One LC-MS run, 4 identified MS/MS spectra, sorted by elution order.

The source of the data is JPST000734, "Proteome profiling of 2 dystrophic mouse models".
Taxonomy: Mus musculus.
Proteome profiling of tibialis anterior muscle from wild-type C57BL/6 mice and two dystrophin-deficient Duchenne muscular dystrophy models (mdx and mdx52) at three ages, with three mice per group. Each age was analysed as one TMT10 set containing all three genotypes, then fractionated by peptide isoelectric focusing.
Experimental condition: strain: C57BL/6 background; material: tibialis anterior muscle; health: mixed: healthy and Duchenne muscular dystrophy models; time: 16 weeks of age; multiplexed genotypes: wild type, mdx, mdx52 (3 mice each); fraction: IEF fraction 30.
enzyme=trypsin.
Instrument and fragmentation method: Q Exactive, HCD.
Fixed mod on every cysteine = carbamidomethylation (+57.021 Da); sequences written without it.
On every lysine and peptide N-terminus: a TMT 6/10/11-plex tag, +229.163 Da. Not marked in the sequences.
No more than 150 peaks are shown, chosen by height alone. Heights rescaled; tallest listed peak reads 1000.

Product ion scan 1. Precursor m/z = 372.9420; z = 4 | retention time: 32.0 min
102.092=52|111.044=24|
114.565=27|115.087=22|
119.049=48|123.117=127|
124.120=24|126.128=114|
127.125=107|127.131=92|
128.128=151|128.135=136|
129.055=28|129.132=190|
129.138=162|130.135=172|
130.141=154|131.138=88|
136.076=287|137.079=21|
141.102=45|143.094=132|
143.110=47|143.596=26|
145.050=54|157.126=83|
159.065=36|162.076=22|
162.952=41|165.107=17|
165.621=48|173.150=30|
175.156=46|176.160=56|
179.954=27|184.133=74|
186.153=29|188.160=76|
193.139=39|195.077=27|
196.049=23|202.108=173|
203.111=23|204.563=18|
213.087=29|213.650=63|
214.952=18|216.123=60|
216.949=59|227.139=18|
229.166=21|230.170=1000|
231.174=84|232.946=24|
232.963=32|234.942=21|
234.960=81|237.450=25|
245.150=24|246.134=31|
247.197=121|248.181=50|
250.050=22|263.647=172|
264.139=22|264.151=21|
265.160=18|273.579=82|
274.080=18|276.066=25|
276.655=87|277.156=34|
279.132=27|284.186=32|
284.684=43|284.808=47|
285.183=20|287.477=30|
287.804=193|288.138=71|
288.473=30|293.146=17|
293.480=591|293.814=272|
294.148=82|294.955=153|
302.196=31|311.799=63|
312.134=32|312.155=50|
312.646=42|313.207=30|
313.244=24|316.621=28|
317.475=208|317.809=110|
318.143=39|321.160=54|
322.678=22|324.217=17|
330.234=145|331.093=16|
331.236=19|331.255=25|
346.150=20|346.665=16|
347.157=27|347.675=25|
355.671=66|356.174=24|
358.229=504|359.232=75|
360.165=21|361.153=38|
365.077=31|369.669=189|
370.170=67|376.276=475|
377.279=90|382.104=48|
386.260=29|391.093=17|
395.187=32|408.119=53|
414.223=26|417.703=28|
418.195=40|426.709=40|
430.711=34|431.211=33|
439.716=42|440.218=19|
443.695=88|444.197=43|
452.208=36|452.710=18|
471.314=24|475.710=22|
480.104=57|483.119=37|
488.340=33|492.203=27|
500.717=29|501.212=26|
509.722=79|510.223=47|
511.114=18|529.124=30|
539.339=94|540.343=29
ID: QIDNPDYK with a calcium ion in place of two protons (+37.947 Da) (unlocalised)
How sure: fairly high
Measured neutral mass: 1487.739 Da
Assignments:
mz,ion
126.128,reporter
127.125,reporter
127.131,reporter
128.128,reporter
128.135,reporter
129.132,reporter
129.138,reporter
130.135,reporter
130.141,reporter
131.138,reporter
136.076,Imm-Y
137.079,Imm-Y iso1
230.170,tag ion
231.174,tag ion iso1
330.234,a1
331.236,a1 iso1
358.229,b1
359.232,b1 iso1
365.077,int NPD[Cation:Ca]
376.276,y1
377.279,y1 iso1
395.187,y4(2+)
440.218,int IDNP
443.695,y5-NH3(2+)
444.197,y5-NH3(2+) iso1
452.208,y5(2+)
452.710,y5(2+) iso1
471.314,b2
480.104,int DNPD[Cation:Ca]
500.717,y6-H2O(2+)
501.212,y6-NH3(2+)
509.722,y6(2+)
510.223,y6(2+) iso1
539.339,y2
540.343,y2 iso1

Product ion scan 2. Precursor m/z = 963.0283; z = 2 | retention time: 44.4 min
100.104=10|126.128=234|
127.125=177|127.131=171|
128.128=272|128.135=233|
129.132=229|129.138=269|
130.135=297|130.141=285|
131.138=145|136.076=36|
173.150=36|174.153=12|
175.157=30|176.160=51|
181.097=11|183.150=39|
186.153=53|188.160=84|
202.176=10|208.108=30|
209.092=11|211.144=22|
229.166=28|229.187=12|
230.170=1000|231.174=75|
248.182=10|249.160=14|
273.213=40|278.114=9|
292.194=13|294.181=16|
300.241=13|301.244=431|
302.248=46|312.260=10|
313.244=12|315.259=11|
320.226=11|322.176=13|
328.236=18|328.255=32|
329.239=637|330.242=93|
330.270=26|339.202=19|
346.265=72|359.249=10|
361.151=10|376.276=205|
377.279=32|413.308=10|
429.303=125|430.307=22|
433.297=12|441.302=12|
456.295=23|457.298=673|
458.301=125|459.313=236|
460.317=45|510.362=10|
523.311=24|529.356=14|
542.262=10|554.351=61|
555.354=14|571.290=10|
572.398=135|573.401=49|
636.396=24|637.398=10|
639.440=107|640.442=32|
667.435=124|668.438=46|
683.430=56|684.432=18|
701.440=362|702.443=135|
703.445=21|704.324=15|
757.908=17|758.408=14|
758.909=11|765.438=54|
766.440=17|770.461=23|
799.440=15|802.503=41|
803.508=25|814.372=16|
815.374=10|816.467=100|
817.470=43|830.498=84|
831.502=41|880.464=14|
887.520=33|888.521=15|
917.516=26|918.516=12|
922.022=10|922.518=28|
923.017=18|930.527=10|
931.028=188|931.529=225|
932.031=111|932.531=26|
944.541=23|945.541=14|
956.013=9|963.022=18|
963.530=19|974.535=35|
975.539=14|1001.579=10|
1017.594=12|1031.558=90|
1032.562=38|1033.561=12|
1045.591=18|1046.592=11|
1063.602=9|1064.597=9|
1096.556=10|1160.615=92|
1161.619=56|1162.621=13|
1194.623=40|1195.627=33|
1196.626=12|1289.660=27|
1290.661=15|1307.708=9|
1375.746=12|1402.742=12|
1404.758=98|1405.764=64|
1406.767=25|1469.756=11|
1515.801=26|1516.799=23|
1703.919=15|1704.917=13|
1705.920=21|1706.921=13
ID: VQPIYGGTN[Deamidated]EIM[Oxidation]K
How sure: high
Theoretical neutral mass: 1924.0381 Da
Error: +2.0 ppm
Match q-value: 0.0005
Measured neutral mass: 1924.042 Da
Assignments:
mz,ion
126.128,reporter
127.125,reporter
127.131,reporter
128.128,reporter
128.135,reporter
129.132,reporter
129.138,reporter
130.135,reporter
130.141,reporter
131.138,reporter
136.076,Imm-Y
183.150,int PI-CO
211.144,int PI
230.170,tag ion
231.174,tag ion iso1
278.114,int YGG
301.244,a1
302.248,a1 iso1
329.239,b1
330.242,b1 iso1
339.202,int QPI
359.249,y1-NH3
376.276,y1
377.279,y1 iso1
429.303,a2
430.307,a2 iso1
457.298,b2
458.301,b2 iso1
459.313,y2-CH4SO
460.317,y2-CH4SO iso1
523.311,y2
554.351,b3
555.354,b3 iso1
572.398,y3-CH4SO
573.401,y3-CH4SO iso1
636.396,y3
637.398,y3 iso1
639.440,a4
640.442,a4 iso1
667.435,b4
668.438,b4 iso1
701.440,y4-CH4SO
702.443,y4-CH4SO iso1
703.445,y4-CH4SO iso2
765.438,y4
766.440,y4 iso1
802.503,a5
803.508,a5 iso1
816.467,y5-CH4SO
817.470,y5-CH4SO iso1
830.498,b5
831.502,b5 iso1
880.464,y5
887.520,b6
888.521,b6 iso1
917.516,y6-CH4SO
918.516,y6-CH4SO iso1
931.028,prec-CH4SO(2+)
931.529,prec-CH4SO(2+) iso1
932.031,prec-CH4SO(2+) iso2
932.531,prec-CH4SO(2+) iso3
944.541,b7
945.541,b7 iso1
963.022,prec(2+)
963.530,prec(2+) iso1
974.535,y7-CH4SO
975.539,y7-CH4SO iso1
1017.594,a8
1031.558,y8-CH4SO
1032.562,y8-CH4SO iso1
1033.561,y8-CH4SO iso2
1045.591,b8
1046.592,b8 iso1
1160.615,b9
1161.619,b9 iso1
1162.621,b9 iso2
1194.623,y9-CH4SO
1195.627,y9-CH4SO iso1
1196.626,y9-CH4SO iso2
1289.660,b10
1290.661,b10 iso1
1307.708,y10-CH4SO
1402.742,b11
1404.758,y11-CH4SO
1405.764,y11-CH4SO iso1
1406.767,y11-CH4SO iso2

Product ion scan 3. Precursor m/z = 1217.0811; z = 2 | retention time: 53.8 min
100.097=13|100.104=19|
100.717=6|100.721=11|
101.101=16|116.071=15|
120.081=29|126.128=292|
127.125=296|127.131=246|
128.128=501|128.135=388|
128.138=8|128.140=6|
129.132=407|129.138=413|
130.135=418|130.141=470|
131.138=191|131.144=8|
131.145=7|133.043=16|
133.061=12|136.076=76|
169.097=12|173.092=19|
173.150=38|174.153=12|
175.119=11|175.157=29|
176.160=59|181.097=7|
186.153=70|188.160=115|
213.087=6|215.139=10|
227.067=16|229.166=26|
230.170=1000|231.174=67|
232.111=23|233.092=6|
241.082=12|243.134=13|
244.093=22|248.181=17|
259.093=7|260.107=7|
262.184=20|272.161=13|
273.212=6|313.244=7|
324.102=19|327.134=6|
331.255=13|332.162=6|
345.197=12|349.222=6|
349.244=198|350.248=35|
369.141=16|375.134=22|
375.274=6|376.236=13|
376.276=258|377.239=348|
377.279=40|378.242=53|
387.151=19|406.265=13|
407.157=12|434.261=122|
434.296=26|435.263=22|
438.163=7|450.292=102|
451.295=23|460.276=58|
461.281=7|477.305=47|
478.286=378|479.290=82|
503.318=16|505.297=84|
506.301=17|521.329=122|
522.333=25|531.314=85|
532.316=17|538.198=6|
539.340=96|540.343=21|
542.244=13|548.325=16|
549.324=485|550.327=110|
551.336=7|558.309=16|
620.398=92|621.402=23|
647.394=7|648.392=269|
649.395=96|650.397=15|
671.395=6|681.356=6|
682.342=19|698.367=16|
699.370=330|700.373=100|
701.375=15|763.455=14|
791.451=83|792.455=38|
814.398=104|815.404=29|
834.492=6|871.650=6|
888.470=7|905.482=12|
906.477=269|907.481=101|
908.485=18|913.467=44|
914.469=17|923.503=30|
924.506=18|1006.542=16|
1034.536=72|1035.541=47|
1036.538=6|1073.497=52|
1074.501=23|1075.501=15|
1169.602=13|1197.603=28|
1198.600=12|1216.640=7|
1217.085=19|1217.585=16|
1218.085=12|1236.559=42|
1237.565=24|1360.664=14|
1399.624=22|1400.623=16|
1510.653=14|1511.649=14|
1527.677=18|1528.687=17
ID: FTAVE[Methyl]DQYYCVDCYK
How sure: fairly high
Theoretical neutral mass: 2432.1434 Da
Error: +1.7 ppm
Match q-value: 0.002
Measured neutral mass: 2432.148 Da
Assignments:
mz,ion
120.081,Imm-F
126.128,reporter
127.125,reporter
127.131,reporter
128.128,reporter
128.135,reporter
128.138,reporter
128.140,reporter
129.132,reporter
129.138,reporter
130.135,reporter
130.141,reporter
131.138,reporter
131.144,reporter
131.145,reporter
133.043,Imm-C(cam)
136.076,Imm-Y
173.092,int TA
215.139,int VE[Methyl]-CO
230.170,tag ion
231.174,tag ion iso1
232.111,int CV-CO
241.082,int E[Methyl]D-H2O
243.134,int VE[Methyl]
244.093,int DQ
259.093,int E[Methyl]D
260.107,int CV
272.161,int TAV
324.102,int YC
327.134,int YY
349.244,a1
350.248,a1 iso1
369.141,int E[Methyl]DQ-H2O
375.134,int CVD
376.276,y1
377.239,b1
377.279,y1 iso1
378.242,b1 iso1
387.151,int E[Methyl]DQ
407.157,int DQY
450.292,a2
451.295,a2 iso1
460.276,b2-H2O
461.281,b2-H2O iso1
478.286,b2
479.290,b2 iso1
521.329,a3
522.333,a3 iso1
531.314,b3-H2O
532.316,b3-H2O iso1
538.198,int YCVD
539.340,y2
540.343,y2 iso1
549.324,b3
550.327,b3 iso1
551.336,b3 iso2
620.398,a4
621.402,a4 iso1
648.392,b4
649.395,b4 iso1
650.397,b4 iso2
681.356,y3-H2O
682.342,y3-NH3
699.370,y3
700.373,y3 iso1
701.375,y3 iso2
763.455,a5
791.451,b5
792.455,b5 iso1
814.398,y4
815.404,y4 iso1
888.470,b6-H2O
906.477,b6
907.481,b6 iso1
908.485,b6 iso2
913.467,y5
914.469,y5 iso1
1006.542,a7
1034.536,b7
1035.541,b7 iso1
1036.538,b7 iso2
1073.497,y6
1074.501,y6 iso1
1075.501,y6 iso2
1169.602,a8
1197.603,b8
1198.600,b8 iso1
1217.085,prec(2+)
1217.585,prec(2+) iso1
1218.085,prec(2+) iso2
1236.559,y7
1237.565,y7 iso1
1360.664,b9
1399.624,y8
1400.623,y8 iso1
1510.653,y9-NH3
1511.649,y9-NH3 iso1
1527.677,y9
1528.687,y9 iso1

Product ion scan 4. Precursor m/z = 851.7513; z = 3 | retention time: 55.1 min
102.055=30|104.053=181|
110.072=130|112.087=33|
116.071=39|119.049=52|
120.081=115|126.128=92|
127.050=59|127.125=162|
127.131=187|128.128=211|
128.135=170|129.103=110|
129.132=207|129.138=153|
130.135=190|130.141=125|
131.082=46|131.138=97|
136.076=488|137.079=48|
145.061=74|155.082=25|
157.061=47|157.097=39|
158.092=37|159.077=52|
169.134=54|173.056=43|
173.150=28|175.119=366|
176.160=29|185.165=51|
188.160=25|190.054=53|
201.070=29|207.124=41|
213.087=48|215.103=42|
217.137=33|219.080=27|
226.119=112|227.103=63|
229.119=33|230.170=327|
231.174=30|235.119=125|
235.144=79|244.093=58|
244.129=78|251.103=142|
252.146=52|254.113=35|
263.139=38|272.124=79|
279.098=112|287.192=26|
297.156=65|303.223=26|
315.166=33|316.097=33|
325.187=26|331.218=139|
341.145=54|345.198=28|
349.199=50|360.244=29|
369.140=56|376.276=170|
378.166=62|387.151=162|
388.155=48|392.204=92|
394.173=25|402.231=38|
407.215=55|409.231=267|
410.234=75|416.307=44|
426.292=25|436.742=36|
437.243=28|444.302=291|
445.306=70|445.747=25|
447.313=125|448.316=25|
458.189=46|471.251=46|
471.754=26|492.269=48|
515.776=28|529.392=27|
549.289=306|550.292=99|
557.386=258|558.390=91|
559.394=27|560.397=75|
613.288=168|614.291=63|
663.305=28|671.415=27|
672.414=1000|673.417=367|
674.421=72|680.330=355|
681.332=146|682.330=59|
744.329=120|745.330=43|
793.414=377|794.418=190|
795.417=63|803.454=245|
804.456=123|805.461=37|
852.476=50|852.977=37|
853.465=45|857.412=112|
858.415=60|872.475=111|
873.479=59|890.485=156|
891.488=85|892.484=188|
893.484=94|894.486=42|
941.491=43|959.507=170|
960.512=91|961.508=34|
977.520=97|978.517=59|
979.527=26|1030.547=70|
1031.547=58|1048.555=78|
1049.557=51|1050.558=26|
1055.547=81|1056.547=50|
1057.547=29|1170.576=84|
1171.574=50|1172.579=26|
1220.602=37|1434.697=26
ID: TIIDMSSAN[Deamidated]GVDYVIMGM[Oxidation]PHR
How sure: fairly high
Theoretical neutral mass: 2552.2276 Da
Error: +1.7 ppm
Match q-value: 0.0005
Measured neutral mass: 2552.232 Da
Assignments:
mz,ion
104.053,Imm-M
110.072,Imm-H
112.087,Imm-R-NH3
126.128,reporter
127.125,reporter
127.131,reporter
128.128,reporter
128.135,reporter
129.103,int GV-CO
129.132,reporter
129.138,reporter
130.135,reporter
130.141,reporter
131.082,int SA-CO
131.138,reporter
136.076,Imm-Y
137.079,Imm-Y iso1
145.061,int N[Deamidated]G-CO
157.097,int GV
158.092,y1-NH3
159.077,int SA
173.056,int N[Deamidated]G
175.119,y1
201.070,int MS-H2O
207.124,int PH-CO
215.103,int VD
219.080,int MS
229.119,int ID
230.170,tag ion
231.174,tag ion iso1
235.119,int PH
235.144,int YV-CO
244.093,int AN[Deamidated]G
251.103,int DY-CO
263.139,int YV
272.124,int N[Deamidated]GV
279.098,int DY
303.223,a1
331.218,b1
378.166,int VDY
387.151,int N[Deamidated]GVD
388.155,int N[Deamidated]GVD iso1
392.204,y3-NH3
409.231,y3
410.234,y3 iso1
416.307,a2
426.292,b2-H2O
444.302,b2
445.306,b2 iso1
492.269,y4-CH4SO
529.392,a3
549.289,y5-CH4SO
550.292,y5-CH4SO iso1
557.386,b3
558.390,b3 iso1
559.394,b3 iso2
613.288,y5
614.291,y5 iso1
672.414,b4
673.417,b4 iso1
674.421,b4 iso2
680.330,y6-CH4SO
681.332,y6-CH4SO iso1
682.330,y6-CH4SO iso2
744.329,y6
745.330,y6 iso1
793.414,y7-CH4SO
794.418,y7-CH4SO iso1
795.417,y7-CH4SO iso2
803.454,b5
804.456,b5 iso1
805.461,b5 iso2
857.412,y7
858.415,y7 iso1
872.475,b6-H2O
873.479,b6-H2O iso1
890.485,b6
891.488,b6 iso1
892.484,y8-CH4SO
893.484,y8-CH4SO iso1
894.486,y8-CH4SO iso2
959.507,b7-H2O
960.512,b7-H2O iso1
961.508,b7-H2O iso2
977.520,b7
978.517,b7 iso1
979.527,b7 iso2
1030.547,b8-H2O
1031.547,b8-H2O iso1
1048.555,b8
1049.557,b8 iso1
1050.558,b8 iso2
1055.547,y9-CH4SO
1056.547,y9-CH4SO iso1
1057.547,y9-CH4SO iso2
1170.576,y10-CH4SO
1171.574,y10-CH4SO iso1
1172.579,y10-CH4SO iso2
1220.602,b10
1434.697,b12